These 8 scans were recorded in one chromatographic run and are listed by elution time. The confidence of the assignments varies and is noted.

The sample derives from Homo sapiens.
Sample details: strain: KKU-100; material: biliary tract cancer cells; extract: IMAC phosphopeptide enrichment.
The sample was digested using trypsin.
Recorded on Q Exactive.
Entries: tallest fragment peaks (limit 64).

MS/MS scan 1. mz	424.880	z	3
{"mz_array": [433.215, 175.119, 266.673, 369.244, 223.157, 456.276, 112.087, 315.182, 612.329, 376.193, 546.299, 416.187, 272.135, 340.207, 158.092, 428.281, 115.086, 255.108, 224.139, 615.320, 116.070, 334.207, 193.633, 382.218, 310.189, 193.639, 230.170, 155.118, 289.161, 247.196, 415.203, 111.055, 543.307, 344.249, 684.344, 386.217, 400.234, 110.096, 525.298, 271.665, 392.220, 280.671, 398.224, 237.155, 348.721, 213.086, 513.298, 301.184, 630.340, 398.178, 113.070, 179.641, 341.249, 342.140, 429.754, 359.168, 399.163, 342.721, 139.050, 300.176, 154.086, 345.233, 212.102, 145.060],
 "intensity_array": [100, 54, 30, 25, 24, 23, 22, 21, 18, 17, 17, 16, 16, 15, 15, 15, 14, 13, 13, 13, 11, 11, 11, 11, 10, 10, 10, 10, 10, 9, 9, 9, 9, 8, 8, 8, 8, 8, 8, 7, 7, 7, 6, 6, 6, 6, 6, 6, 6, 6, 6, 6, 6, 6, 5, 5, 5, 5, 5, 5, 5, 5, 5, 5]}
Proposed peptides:
1) (+229.16)-RSSS(+79.97)LGSNR (likely)
2) (+229.16)-RSS(+79.97)SLGSNR (long shot)
Explained peaks, taking the likeliest candidate: y_4 433.215, y_1 175.119, b_2-NH3 456.276, imm. R-NH3 112.087, b_4-H3PO4(2+) 315.182, y_3 376.193, y_5 546.299, y_4-NH3 416.187, y_2-NH3 272.135, y_1-NH3 158.092, y_6-H3PO4 615.320, b_1(2+) 193.639, cleaved tag 230.170, y_2 289.161, y_4-H2O 415.203, b_3-NH3 543.307, b_6-H3PO4(2+) 400.234, b_3-H2O(2+) 271.665, p-H3PO4(3+) 392.220, b_3(2+) 280.671, b_2(2+) 237.155, y_3-NH3 359.168, int. GS 145.060

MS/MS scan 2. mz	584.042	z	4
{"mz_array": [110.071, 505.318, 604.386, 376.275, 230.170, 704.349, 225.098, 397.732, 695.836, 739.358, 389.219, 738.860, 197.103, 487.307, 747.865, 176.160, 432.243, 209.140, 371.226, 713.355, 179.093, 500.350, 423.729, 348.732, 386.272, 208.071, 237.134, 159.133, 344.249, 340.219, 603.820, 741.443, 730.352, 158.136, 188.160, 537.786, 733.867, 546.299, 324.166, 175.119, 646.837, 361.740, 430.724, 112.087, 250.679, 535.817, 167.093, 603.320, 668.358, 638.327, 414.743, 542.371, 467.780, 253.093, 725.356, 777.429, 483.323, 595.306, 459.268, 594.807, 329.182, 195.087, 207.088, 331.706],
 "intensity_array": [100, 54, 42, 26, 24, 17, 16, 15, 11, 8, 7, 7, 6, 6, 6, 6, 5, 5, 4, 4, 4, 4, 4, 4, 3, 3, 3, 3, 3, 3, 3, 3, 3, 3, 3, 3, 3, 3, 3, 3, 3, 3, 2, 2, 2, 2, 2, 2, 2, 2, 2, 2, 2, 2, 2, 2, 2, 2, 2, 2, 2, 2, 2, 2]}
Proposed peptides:
1) (+229.16)-RRHDS(+79.97)VENSDSHVEK(+229.16) (near certain)
Explained peaks: imm. H 110.071, y_2 505.318, y_3 604.386, y_1 376.275, cleaved tag 230.170, b_10-H3PO4(2+) 704.349, int. SH 225.098, b_4(2+) 397.732, b_4-NH3(2+) 389.219, int. SH-CO 197.103, y_2-H2O 487.307, b_11-H3PO4(2+) 747.865, b_5-H3PO4(2+) 432.243, int. HV-CO 209.140, y_4(2+) 371.226, b_1 386.272, int. HV 237.134, b_3(2+) 340.219, b_8-H3PO4(2+) iso1 603.820, y_4 741.443, b_7-H3PO4(2+) 546.299, int. SHV 324.166, b_9-H3PO4(2+) 646.837, imm. R-NH3 112.087, b_8-H3PO4(2+) 603.320, y_5(2+) 414.743, b_2 542.371, int. HD 253.093, b_4-NH3 777.429, int. SH-H2O 207.088, b_3-NH3(2+) 331.706

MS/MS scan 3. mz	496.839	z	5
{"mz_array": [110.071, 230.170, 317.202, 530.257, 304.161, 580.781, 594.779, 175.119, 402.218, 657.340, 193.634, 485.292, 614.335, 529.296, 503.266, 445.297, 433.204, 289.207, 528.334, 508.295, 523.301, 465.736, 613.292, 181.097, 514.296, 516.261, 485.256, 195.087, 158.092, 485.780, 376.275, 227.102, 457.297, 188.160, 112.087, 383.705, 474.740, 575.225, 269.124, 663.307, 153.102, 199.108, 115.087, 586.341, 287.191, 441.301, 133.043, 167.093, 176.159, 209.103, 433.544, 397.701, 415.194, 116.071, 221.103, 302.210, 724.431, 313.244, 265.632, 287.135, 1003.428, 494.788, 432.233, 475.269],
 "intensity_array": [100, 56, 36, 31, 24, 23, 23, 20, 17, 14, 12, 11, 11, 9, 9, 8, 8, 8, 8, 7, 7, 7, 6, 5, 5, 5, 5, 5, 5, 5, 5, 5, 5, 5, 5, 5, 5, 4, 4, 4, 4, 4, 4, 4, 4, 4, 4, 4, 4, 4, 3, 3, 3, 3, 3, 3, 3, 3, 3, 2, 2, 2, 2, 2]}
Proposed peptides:
1) (+229.16)-SPAEC(+57.02)REEHSK(+229.16)T(+79.97)PEER (very likely)
Explained peaks: imm. H 110.071, cleaved tag 230.170, b_1 317.202, y_4 530.257, y_2 304.161, b_8(2+) 594.779, y_1 175.119, b_3 485.292, b_4 614.335, y_7-H3PO4(2+) 529.296, int. SK(+229.16) 445.297, y_3 433.204, a_1 289.207, b_6(2+) 465.736, y_5-H3PO4 613.292, y_1-NH3 158.092, y_6-H3PO4(2+) 485.780, int. PE 227.102, a_3 457.297, imm. R-NH3 112.087, int. EC(+57.02)RE 575.225, b_9(2+) 663.307, int. PE-CO 199.108, a_4 586.341, imm. C(cam) 133.043, y_3-H2O 415.194, y_4(2+) 265.632, y_2-NH3 287.135

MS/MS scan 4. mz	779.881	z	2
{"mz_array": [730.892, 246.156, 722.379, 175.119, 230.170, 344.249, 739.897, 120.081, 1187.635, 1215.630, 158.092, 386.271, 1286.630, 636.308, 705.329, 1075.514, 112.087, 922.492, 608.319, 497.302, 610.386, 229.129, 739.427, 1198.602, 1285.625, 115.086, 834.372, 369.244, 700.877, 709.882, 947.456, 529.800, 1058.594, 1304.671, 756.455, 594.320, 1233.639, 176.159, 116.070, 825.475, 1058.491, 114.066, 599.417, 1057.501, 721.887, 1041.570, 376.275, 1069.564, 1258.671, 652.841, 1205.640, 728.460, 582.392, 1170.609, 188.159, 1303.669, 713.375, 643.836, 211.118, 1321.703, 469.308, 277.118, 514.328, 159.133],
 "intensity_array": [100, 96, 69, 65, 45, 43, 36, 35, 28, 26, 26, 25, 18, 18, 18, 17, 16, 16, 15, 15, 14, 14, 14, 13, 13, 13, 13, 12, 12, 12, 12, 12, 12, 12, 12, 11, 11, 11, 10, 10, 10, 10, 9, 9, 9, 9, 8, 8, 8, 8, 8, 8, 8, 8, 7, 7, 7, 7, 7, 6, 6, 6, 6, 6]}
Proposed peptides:
1) (+229.16)-RQLES(+79.97)GGFEAR (near certain)
Explained peaks: p-H3PO4(2+) 730.892, y_2 246.156, y_1 175.119, cleaved tag 230.170, imm. F 120.081, b_9-H3PO4 1215.630, y_1-NH3 158.092, b_1 386.271, y_6 636.308, y_7-H3PO4 705.329, y_10-H3PO4 1075.514, imm. R-NH3 112.087, b_9-H3PO4(2+) 608.319, b_2-NH3 497.302, b_3-NH3 610.386, y_2-NH3 229.129, b_4-NH3 739.427, y_8-H3PO4 834.372, y_9-H3PO4 947.456, b_4 756.455, b_5-H3PO4 825.475, a_3 599.417, a_4 728.460, b_10-H3PO4(2+) 643.836, int. FE 277.118, b_2 514.328

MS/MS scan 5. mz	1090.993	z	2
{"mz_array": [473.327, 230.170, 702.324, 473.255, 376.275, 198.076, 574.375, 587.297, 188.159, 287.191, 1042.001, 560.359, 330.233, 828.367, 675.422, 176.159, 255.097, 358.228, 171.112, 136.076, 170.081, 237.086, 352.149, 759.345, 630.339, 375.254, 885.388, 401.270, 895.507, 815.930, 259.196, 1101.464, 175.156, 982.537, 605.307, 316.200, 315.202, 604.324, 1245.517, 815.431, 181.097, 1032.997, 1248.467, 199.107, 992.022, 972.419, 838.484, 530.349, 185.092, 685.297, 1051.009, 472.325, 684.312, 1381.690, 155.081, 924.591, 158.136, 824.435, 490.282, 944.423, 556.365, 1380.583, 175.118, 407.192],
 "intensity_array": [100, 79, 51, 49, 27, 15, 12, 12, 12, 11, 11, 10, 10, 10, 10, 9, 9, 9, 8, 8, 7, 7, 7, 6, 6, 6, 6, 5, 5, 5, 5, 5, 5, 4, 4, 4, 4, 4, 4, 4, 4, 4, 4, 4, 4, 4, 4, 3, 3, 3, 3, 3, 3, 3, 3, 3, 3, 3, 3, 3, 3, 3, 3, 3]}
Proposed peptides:
1) (+229.16)-GADNDGS(+79.97)GSESGYTTPK(+229.16) (likely)
2) (+229.16)-GADNDGSGS(+79.97)ESGYTTPK(+229.16) (long shot)
Explained peaks, taking the likeliest candidate: y_2 473.327, cleaved tag 230.170, b_5 702.324, b_3 473.255, y_1 376.275, y_3 574.375, b_4 587.297, b_1 287.191, p-H3PO4(2+) 1042.001, a_2 330.233, b_7-H3PO4 828.367, y_4 675.422, b_2 358.228, int. TP-CO 171.112, imm. Y 136.076, b_6 759.345, b_8-H3PO4 885.388, y_6 895.507, a_1 259.196, b_10-H3PO4 1101.464, y_7 982.537, b_12-H3PO4 1245.517, int. TP-H2O 181.097, int. TP 199.107, b_9-H3PO4 972.419, y_5 838.484, b_5-NH3 685.297, b_5-H2O 684.312, y_3-H2O 556.365

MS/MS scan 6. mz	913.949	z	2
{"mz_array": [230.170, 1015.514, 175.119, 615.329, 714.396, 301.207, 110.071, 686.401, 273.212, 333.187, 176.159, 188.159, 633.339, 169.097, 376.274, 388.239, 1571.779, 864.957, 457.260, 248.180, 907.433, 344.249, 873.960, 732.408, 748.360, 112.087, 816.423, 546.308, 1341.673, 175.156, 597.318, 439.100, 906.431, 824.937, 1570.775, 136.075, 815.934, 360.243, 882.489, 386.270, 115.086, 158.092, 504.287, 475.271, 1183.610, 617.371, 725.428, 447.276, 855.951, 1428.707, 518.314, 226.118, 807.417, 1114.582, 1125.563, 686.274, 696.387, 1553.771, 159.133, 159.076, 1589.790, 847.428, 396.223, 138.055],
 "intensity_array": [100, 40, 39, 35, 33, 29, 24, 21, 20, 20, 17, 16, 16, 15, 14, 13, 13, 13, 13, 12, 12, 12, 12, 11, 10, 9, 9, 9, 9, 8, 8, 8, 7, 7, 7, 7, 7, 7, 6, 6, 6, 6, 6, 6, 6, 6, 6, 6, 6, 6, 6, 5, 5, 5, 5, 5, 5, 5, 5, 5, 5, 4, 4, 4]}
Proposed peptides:
1) (+229.16)-ASSAS(+79.97)VPAVGASAEGTR (near certain)
Explained peaks: cleaved tag 230.170, y_11 1015.514, y_1 175.119, b_5-H3PO4 615.329, b_6-H3PO4 714.396, b_1 301.207, a_1 273.212, y_3 333.187, int. PA 169.097, b_2 388.239, p-H3PO4(2+) 864.957, b_3-H2O 457.260, y_8 748.360, imm. R-NH3 112.087, b_4 546.308, y_15-H3PO4 1341.673, a_2 360.243, b_8-H3PO4 882.489, y_1-NH3 158.092, b_3 475.271, y_13-H3PO4 1183.610, a_3 447.276, y_16-H3PO4 1428.707, a_4 518.314, y_12 1114.582, int. SA 159.076, y_9 847.428, int. PAVGA 396.223

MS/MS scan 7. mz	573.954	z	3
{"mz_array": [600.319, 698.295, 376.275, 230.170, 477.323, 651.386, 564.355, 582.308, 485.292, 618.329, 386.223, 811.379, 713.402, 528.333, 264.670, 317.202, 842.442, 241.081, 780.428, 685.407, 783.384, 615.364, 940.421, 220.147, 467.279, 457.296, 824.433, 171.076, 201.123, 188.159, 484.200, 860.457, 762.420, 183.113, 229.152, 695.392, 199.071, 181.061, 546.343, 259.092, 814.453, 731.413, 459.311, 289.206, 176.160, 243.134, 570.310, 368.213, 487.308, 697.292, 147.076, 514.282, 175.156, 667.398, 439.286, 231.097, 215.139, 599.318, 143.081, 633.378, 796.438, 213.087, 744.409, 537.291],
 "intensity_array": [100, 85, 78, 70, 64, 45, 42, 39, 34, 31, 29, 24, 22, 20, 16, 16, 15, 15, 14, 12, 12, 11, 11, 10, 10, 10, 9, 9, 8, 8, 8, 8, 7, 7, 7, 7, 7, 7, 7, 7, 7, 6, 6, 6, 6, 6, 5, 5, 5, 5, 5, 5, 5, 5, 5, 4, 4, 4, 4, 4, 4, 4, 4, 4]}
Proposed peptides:
1) (+229.16)-SS(+79.97)VDLEESSTK(+229.16) (near certain)
Explained peaks: b_4-H3PO4 600.319, b_4 698.295, y_1 376.275, cleaved tag 230.170, y_2 477.323, y_4 651.386, y_3 564.355, b_3-H3PO4 485.292, b_2-H3PO4 386.223, b_5 811.379, b_5-H3PO4 713.402, b_1 317.202, b_6-H3PO4 842.442, int. EE-H2O 241.081, y_5 780.428, a_5 783.384, b_6 940.421, b_2 484.200, y_5-H2O 762.420, y_3-H2O 546.343, int. EE 259.092, y_2-H2O 459.311, a_1 289.206, int. LE 243.134, int. EE-CO 231.097, int. LE-CO 215.139, y_4-H2O 633.378

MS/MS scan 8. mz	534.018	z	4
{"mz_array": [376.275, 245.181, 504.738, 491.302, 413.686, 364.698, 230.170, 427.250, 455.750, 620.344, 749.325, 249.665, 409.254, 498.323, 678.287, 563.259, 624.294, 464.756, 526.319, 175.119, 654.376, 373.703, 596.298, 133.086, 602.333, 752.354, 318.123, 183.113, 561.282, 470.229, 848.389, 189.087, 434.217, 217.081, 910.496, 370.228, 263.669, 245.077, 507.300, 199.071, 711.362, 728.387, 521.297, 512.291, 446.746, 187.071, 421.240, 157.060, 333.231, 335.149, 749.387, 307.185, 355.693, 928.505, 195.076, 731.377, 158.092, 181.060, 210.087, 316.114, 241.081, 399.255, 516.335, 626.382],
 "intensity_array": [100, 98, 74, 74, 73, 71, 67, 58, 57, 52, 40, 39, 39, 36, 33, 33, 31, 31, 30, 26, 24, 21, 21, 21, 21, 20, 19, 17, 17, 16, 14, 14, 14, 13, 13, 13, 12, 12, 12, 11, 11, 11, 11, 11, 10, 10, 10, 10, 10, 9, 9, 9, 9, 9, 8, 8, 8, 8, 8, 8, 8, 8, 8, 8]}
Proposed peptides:
1) (+229.16)-RAS(+79.97)SDLSIASSEEDK(+229.16) (very likely)
2) (+229.16)-RASS(+79.97)DLSIASSEEDK(+229.16) (long shot)
Explained peaks, taking the likeliest candidate: y_1 376.275, b_7-H2O(2+) 504.738, y_2 491.302, b_5(2+) 413.686, b_5-H3PO4(2+) 364.698, cleaved tag 230.170, y_3 620.344, b_7-H3PO4(2+) 464.756, y_3-H2O 602.333, b_8-H2O(2+) 561.282, b_6(2+) 470.229, b_3-H3PO4(2+) 263.669, b_5-H3PO4 728.387, b_8-H3PO4(2+) 521.297, b_6-H3PO4(2+) 421.240, y_4 749.387, b_4-H3PO4(2+) 307.185, b_7-H3PO4 928.505, y_4-H2O 731.377